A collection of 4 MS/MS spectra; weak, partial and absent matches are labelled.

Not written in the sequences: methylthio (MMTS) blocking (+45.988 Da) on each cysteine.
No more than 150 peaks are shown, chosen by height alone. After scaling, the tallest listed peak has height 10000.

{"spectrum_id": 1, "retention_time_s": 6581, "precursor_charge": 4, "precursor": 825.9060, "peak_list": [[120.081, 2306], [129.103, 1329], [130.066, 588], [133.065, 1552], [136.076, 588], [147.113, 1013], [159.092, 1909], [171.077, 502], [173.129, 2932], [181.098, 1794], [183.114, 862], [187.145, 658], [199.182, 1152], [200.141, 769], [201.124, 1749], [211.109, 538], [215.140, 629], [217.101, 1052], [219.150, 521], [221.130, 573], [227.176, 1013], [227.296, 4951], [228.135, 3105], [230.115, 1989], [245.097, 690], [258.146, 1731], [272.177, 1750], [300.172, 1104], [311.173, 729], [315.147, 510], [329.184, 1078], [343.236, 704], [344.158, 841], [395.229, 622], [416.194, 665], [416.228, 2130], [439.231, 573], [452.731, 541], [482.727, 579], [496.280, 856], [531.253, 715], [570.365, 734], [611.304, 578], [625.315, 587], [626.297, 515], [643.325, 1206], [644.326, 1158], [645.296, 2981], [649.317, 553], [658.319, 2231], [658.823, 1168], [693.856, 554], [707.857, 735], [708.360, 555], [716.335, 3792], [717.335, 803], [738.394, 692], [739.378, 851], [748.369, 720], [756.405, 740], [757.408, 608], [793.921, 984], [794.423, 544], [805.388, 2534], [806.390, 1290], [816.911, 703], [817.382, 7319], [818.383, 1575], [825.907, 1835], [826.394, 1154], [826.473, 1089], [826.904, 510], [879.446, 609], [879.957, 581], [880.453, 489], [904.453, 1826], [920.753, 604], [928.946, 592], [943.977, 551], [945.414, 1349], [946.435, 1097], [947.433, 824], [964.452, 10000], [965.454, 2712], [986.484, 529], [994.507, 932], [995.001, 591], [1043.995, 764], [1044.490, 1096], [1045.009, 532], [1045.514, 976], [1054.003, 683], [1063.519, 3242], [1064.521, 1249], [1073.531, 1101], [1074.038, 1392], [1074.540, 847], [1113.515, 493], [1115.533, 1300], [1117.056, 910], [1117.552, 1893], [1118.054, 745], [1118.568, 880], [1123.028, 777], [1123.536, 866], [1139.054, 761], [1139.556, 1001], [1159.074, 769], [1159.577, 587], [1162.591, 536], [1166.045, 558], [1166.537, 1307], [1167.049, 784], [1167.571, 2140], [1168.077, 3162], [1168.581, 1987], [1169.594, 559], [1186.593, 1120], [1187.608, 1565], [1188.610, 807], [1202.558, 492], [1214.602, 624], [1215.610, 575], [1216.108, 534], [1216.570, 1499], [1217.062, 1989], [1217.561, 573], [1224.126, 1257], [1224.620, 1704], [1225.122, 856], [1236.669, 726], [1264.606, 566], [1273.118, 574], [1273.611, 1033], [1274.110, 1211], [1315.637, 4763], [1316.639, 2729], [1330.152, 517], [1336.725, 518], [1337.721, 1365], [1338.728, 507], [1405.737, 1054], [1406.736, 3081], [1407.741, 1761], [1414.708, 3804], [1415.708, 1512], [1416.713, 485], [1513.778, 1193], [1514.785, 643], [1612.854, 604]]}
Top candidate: INTQWLLTSGTTEANAWKS(ph)TLVGHDTFTK - favoured; alternatively INTQWLLTSGTTEANAWKST(ph)LVGHDTFTK - outside chance
The doubt is over which residue is modified.
Assigned peaks for the leading candidate:
120.08 imm. F
129.10 y1-H2O
147.11 y1
159.09 imm. W
200.14 a2
211.11 b2-NH3
228.14 b2
311.17 b3-H2O
329.18 b3
344.16 int(NTQ)
395.23 y3
416.19 int(TQW)
439.23 b4-H2O
452.73 y8 2+
496.28 y4
611.30 y5
625.32 b5-H2O
626.30 b5-NH3
643.33 b5
738.39 b6-H2O
739.38 b6-NH3
748.37 y6
756.41 b6
757.41 b6 isotope
805.39 y7
806.39 y7 isotope
825.91 parent 4+
879.45 y16-H3PO4 2+
904.45 y8
943.98 y17-H3PO4 2+
994.51 y18-H3PO4 2+
995.00 y18-H3PO4 2+ isotope
1073.53 y20-H3PO4 2+
1074.04 y20-H3PO4 2+ isotope
1074.54 y20-H3PO4 2+ 2nd isotope
1113.52 y20-H2O 2+
1117.06 y21-H3PO4 2+
1117.55 y21-H3PO4 2+ isotope
1118.05 y21-H3PO4 2+ 2nd isotope
1166.05 y21 2+
1166.54 y21 2+ isotope
1167.57 y22-H3PO4 2+
1168.08 y22-H3PO4 2+ isotope
1168.58 y22-H3PO4 2+ 2nd isotope
1187.61 y11-H3PO4
1188.61 y11-H3PO4 isotope
1216.57 y22 2+
1217.06 y22 2+ isotope
1217.56 y22 2+ 2nd isotope
1224.13 y23-H3PO4 2+
1224.62 y23-H3PO4 2+ isotope
1225.12 y23-H3PO4 2+ 2nd isotope
1264.61 y23-NH3 2+
1273.12 y23 2+
1273.61 y23 2+ isotope
1274.11 y23 2+ 2nd isotope

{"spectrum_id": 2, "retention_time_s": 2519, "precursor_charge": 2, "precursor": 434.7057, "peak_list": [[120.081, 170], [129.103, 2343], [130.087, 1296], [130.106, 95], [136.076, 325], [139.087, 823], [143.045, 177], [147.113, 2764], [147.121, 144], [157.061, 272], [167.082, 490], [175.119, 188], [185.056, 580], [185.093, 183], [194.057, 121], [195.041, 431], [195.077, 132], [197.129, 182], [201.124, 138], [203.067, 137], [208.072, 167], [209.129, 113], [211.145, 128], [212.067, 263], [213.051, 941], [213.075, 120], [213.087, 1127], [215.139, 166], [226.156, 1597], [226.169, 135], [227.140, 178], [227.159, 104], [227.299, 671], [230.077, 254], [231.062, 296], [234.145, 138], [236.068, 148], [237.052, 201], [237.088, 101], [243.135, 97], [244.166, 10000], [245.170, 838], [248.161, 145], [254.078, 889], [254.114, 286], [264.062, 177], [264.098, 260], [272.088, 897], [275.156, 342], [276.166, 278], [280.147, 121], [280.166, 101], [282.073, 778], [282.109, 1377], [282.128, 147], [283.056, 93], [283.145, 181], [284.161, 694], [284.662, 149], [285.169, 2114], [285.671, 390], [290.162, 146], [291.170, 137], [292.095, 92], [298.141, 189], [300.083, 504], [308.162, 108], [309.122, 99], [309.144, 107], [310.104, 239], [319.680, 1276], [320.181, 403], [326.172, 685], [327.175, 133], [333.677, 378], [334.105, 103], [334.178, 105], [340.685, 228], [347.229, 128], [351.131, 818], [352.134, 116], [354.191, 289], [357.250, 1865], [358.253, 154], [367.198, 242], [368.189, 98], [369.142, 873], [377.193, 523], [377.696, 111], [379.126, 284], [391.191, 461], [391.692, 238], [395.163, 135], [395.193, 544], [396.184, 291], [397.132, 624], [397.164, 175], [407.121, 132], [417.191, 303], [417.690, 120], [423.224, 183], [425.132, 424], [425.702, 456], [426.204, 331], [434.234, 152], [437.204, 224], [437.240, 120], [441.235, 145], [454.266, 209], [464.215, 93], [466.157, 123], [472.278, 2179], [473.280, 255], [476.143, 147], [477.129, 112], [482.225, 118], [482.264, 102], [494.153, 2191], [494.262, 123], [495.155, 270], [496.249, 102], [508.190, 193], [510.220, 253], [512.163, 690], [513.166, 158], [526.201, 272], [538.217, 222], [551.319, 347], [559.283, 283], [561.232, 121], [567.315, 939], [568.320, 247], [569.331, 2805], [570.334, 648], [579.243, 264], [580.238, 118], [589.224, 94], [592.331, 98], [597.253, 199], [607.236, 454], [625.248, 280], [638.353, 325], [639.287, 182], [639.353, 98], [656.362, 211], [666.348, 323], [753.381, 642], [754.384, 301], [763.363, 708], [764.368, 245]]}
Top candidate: DD(-h2o)SPDLPK - uncertain; alternatively DDS(-h2o)PDLPK - outside chance; alternatively D(-h2o)DSPDLPK - outside chance
The doubt is over which residue is modified.
Assigned peaks for the leading candidate:
129.10 y1-H2O
130.09 y1-NH3
130.11 y1-H2O isotope
147.11 y1
167.08 int(SP-H2O)
185.06 a2
185.09 int(SP)
195.04 b2-H2O
211.15 int(LP)
213.05 b2
213.09 int(PD)
226.16 y2-H2O
227.14 y2-NH3
227.16 y2-H2O isotope
244.17 y2
245.17 y2 isotope
264.10 int(D(-h2o)SP-H2O)
272.09 a3
276.17 y5-H2O 2+
282.07 b3-H2O
282.11 int(D(-h2o)SP)
285.17 y5 2+
285.67 y5 2+ isotope
300.08 b3
319.68 y6-H2O 2+
320.18 y6-H2O 2+ isotope
326.17 int(PDL)
327.18 int(PDL) isotope
357.25 y3
358.25 y3 isotope
368.19 y7-H2O 2+
369.14 a4
377.19 y7 2+
377.70 y7 2+ isotope
379.13 b4-H2O
397.13 b4
423.22 int(PDLP)
425.70 parent-H2O 2+
426.20 parent-H2O 2+ isotope
454.27 y4-H2O
472.28 y4
473.28 y4 isotope
494.15 b5-H2O
495.16 b5-H2O isotope
512.16 b5
513.17 b5 isotope
551.32 y5-H2O
569.33 y5
570.33 y5 isotope
597.25 a6
607.24 b6-H2O
625.25 b6
638.35 y6-H2O
639.35 y6-H2O isotope
656.36 y6
753.38 y7
754.38 y7 isotope

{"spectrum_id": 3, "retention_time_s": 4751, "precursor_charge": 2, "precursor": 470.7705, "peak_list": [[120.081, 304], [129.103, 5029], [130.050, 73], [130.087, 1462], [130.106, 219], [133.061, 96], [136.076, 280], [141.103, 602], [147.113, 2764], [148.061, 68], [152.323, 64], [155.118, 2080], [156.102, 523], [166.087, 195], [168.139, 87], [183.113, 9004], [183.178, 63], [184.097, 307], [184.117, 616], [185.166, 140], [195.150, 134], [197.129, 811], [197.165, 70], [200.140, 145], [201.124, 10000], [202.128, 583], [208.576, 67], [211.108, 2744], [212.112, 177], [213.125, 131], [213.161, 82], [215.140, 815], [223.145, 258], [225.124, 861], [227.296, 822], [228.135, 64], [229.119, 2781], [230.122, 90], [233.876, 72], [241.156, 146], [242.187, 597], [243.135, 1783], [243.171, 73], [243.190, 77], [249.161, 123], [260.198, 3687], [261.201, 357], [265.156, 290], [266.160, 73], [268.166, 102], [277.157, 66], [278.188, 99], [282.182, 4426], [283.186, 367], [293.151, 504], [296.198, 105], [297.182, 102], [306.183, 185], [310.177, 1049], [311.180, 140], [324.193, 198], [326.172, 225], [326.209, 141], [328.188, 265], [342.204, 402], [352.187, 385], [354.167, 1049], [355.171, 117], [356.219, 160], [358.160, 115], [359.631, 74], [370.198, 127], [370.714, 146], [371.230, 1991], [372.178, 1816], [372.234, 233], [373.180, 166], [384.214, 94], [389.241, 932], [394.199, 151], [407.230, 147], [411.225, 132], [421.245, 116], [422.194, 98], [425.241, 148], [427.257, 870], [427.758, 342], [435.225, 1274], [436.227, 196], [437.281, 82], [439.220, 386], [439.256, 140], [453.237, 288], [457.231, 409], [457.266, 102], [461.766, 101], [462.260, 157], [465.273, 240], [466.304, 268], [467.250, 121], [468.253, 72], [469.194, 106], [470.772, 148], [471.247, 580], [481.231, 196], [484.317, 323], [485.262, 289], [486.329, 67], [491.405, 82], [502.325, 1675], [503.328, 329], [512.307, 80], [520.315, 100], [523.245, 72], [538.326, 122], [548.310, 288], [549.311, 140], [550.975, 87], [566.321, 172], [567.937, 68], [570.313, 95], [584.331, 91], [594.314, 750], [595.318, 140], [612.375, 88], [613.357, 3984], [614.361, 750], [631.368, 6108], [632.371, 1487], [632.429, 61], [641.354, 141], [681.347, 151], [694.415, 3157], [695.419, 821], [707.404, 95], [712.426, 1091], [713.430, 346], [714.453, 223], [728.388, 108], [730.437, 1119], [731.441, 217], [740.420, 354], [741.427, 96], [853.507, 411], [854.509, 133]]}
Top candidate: D(-h2o)IVELELK - favoured; alternatively DIVE(-h2o)LELK - outside chance
The doubt is over which residue is modified.
Assigned peaks for the leading candidate:
129.10 y1-H2O
130.09 y1-NH3
130.11 y1-H2O isotope
147.11 y1
183.11 a2
184.12 a2 isotope
185.17 int(IV-CO)
201.12 int(VE-CO)
202.13 int(VE-CO) isotope
211.11 b2
212.11 b2 isotope
213.16 int(IV)
215.14 int(EL-CO)
225.12 int(EL-H2O)
229.12 int(VE)
230.12 int(VE) isotope
242.19 y2-H2O
243.14 int(EL)
243.17 y2-NH3
243.19 y2-H2O isotope
260.20 y2
261.20 y2 isotope
282.18 a3
283.19 a3 isotope
310.18 b3
311.18 b3 isotope
324.19 int(IVE-H2O)
342.20 int(IVE)
354.17 int(ELE-H2O)
355.17 int(ELE-H2O) isotope
356.22 int(LEL)
371.23 y3-H2O
372.18 int(ELE)
372.23 y3-H2O isotope
373.18 int(ELE) isotope
389.24 y3
411.23 a4
439.22 b4
461.77 parent-H2O 2+
462.26 parent-NH3 2+
470.77 parent 2+
471.25 int(VELE)
484.32 y4-H2O
485.26 int(ELEL)
502.33 y4
503.33 y4 isotope
613.36 y5-H2O
614.36 y5-H2O isotope
631.37 y5
632.37 y5 isotope
681.35 b6
712.43 y6-H2O
713.43 y6-H2O isotope
730.44 y6
731.44 y6 isotope

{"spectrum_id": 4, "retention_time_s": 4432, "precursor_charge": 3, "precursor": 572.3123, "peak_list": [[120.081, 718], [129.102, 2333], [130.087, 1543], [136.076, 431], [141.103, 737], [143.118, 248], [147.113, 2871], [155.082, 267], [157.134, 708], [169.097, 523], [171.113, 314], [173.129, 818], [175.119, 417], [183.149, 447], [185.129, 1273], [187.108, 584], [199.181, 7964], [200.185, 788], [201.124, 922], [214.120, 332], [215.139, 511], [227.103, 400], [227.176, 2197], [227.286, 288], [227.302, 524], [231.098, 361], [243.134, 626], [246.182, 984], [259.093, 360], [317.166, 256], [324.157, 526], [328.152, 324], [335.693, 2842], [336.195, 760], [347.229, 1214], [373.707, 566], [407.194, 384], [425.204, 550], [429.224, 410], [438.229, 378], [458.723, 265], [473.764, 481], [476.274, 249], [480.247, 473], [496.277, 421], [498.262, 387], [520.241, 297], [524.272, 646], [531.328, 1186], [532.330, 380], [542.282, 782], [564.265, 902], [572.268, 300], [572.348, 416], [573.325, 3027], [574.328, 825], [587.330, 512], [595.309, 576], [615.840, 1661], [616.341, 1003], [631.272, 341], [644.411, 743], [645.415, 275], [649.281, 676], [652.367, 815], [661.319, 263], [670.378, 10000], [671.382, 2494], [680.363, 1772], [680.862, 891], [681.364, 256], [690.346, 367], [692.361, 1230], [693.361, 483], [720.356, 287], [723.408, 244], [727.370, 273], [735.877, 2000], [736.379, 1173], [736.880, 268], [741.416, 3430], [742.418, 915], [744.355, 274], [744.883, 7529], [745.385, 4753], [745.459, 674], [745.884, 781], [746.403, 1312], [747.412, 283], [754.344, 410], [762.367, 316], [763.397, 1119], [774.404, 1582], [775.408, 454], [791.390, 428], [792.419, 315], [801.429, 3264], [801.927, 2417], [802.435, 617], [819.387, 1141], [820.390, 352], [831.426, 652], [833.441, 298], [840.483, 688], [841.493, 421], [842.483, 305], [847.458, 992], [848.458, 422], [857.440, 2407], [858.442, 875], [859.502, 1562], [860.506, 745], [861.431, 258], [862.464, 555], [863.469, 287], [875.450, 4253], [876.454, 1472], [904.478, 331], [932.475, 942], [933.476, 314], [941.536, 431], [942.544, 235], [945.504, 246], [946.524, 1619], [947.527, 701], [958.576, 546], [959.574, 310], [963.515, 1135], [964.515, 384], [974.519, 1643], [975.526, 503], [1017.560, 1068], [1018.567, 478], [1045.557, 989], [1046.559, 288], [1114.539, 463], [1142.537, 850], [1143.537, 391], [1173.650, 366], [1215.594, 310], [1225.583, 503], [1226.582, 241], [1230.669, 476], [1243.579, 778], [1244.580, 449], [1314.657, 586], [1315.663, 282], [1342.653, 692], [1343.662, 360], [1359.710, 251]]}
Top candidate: no peptide assigned

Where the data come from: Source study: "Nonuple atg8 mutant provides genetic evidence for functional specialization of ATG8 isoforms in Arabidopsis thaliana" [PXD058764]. The sample analysed here came from Arabidopsis thaliana. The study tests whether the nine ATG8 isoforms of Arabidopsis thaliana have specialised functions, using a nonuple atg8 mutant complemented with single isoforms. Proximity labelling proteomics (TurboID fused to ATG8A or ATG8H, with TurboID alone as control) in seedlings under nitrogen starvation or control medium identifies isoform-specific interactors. Sample conditions: strain: Col-0; material: seedlings, 7-day-old; extract: streptavidin pull-down of biotinylated proteins, on-bead trypsin digest. Proteolysis: trypsin. Instrument = Orbitrap Exploris 480; fragmentation = HCD.